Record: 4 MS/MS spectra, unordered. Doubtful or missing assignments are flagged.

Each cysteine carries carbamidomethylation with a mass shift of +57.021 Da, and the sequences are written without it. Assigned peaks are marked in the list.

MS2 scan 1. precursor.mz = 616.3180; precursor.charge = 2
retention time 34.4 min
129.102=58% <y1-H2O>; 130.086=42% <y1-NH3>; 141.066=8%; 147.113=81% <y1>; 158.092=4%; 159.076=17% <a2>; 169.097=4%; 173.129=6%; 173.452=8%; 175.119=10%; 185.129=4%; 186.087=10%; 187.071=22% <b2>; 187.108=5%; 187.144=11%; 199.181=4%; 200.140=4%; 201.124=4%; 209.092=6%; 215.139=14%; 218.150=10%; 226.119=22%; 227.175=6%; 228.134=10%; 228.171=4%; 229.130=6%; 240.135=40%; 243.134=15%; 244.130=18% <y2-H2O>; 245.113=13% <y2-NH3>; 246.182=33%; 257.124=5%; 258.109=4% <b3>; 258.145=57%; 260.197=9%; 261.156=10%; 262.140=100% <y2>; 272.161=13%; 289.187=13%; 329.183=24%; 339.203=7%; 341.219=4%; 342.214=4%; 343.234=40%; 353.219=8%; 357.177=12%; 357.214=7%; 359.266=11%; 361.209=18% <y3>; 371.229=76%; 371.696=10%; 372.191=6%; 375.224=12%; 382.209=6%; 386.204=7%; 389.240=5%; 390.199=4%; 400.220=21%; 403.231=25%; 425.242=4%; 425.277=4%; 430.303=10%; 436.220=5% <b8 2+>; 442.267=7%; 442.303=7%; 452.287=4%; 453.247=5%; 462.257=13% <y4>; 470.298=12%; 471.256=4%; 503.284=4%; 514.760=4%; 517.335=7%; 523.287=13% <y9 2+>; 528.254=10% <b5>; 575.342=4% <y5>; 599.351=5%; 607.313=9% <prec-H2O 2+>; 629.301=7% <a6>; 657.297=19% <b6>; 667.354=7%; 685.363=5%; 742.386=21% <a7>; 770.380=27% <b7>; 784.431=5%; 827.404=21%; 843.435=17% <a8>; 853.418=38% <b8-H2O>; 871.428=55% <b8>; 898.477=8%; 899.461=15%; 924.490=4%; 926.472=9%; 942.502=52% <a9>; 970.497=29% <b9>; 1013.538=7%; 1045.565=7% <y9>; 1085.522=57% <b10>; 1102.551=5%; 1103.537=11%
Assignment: GEANRELTVDK (99%)

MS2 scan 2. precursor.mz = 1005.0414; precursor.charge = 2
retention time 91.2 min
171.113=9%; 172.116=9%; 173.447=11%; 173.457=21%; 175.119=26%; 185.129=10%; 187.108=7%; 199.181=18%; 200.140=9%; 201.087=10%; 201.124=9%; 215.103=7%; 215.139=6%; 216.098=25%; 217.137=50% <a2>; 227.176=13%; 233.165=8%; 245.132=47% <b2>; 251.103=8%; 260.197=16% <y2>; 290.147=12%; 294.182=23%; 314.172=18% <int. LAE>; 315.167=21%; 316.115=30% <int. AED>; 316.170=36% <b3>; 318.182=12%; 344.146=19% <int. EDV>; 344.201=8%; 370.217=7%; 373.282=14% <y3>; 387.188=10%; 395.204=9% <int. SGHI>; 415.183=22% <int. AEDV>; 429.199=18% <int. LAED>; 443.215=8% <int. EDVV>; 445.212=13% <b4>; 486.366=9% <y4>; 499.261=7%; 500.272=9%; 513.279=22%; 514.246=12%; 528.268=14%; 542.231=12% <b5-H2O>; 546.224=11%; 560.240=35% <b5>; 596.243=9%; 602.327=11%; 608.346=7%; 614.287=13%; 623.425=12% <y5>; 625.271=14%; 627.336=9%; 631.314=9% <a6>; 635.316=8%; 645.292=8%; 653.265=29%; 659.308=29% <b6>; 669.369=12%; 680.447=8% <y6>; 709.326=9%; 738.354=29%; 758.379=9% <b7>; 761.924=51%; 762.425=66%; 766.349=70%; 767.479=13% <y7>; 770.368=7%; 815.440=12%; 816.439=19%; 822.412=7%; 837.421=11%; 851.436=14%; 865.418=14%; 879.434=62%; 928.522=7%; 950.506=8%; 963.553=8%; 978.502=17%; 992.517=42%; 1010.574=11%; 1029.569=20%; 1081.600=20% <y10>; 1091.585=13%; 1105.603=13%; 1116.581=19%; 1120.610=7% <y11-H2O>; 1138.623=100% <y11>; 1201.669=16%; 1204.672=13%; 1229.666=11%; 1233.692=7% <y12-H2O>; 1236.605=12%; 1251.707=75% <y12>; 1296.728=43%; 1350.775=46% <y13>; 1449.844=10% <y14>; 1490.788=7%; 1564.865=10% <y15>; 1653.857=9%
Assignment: MLAEDVVIGGEQSGHIILK (50%) / MIAEDVVIGGEQSGHIILK (50%)
The I/L forms fit the peaks equally well.

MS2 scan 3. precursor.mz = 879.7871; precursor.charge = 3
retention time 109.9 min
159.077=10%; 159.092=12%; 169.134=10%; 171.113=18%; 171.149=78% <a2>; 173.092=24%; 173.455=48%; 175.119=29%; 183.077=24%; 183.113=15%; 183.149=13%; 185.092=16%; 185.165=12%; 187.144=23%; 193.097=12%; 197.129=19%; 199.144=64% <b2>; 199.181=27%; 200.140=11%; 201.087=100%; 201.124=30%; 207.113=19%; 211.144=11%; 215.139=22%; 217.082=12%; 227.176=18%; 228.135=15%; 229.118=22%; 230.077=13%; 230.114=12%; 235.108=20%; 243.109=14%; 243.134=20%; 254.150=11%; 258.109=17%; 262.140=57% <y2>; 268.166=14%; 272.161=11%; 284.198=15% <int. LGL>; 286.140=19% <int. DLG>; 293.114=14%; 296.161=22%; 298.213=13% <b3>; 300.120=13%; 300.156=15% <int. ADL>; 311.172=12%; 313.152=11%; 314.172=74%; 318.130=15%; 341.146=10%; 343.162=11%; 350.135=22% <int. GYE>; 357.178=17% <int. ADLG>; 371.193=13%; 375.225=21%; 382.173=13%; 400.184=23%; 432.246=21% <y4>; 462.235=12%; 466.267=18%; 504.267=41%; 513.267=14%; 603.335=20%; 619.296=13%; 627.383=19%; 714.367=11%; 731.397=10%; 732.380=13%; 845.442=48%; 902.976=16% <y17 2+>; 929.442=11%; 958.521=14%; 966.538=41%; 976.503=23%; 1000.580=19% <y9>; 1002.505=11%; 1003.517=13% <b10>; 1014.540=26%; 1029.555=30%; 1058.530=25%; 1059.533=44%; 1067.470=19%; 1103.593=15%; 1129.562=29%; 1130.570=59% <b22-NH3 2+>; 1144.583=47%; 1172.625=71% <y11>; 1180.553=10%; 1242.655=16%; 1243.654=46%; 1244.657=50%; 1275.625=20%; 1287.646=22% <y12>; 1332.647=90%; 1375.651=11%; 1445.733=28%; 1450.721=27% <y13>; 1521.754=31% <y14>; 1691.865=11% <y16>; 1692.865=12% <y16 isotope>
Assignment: VVVGYEADLGLAYDGDADRLIAVDK (99%)
Another precursor seems to contribute: EAGTNNPVMLLDEIDK, 2+, precursor 879.93. Ions: 201.09 [b2] | 258.11 [b3] | 375.23 [y3] | 504.27 [y4] | 619.30 [y5] | 732.38 [y6] | 976.50 [y8]

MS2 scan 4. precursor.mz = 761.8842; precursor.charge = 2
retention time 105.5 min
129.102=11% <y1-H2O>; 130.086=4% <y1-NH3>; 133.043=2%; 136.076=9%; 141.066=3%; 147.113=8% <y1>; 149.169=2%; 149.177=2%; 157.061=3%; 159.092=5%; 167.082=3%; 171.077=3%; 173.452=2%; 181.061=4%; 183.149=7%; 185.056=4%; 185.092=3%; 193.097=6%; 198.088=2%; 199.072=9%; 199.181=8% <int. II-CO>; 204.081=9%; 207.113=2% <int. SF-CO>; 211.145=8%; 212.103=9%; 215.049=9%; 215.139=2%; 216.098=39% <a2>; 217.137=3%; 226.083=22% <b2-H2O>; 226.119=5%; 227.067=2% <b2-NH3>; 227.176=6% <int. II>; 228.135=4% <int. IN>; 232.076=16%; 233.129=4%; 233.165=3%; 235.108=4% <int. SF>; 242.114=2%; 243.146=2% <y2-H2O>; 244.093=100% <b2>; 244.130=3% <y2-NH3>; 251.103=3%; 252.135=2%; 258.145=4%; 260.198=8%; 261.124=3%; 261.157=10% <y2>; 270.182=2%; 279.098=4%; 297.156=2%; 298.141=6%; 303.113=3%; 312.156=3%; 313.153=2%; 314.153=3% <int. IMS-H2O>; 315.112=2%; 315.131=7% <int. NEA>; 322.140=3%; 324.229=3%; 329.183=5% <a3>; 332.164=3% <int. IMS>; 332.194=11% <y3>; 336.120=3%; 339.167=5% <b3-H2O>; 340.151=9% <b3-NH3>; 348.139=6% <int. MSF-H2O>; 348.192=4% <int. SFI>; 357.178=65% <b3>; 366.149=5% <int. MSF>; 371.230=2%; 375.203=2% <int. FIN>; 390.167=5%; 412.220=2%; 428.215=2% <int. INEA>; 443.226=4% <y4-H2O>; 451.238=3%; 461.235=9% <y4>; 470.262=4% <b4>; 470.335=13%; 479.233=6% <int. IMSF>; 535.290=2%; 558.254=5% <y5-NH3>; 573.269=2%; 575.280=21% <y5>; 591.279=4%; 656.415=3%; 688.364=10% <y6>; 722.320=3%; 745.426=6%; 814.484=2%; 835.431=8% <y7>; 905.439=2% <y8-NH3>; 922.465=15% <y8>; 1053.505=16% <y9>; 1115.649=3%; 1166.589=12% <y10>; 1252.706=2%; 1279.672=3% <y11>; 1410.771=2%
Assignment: NEIIMSFINEANK (99%)
Another precursor seems to contribute: ACATTGVIVSAHTSLGTWPILK, 3+, precursor 761.74. Ions: 232.08 [b2] | 260.20 [y2] | 303.11 [b3] | 470.34 [y4] | 656.42 [y5] | 814.48 [y7] | 1115.65 [y10] | 1252.71 [y11] | 1410.77 [y13]

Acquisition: The sample was obtained from Fusobacterium nucleatum subsp. nucleatum ATCC 23726. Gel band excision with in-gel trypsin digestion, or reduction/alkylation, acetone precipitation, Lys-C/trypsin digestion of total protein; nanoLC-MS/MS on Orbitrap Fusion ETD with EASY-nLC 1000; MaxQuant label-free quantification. Sample details: strain: ATCC 23726; material: cells; genome: NZ_CP028109.1. Digestion: trypsin. Tandem mass spectra were obtained on Orbitrap Fusion by means of HCD fragmentation.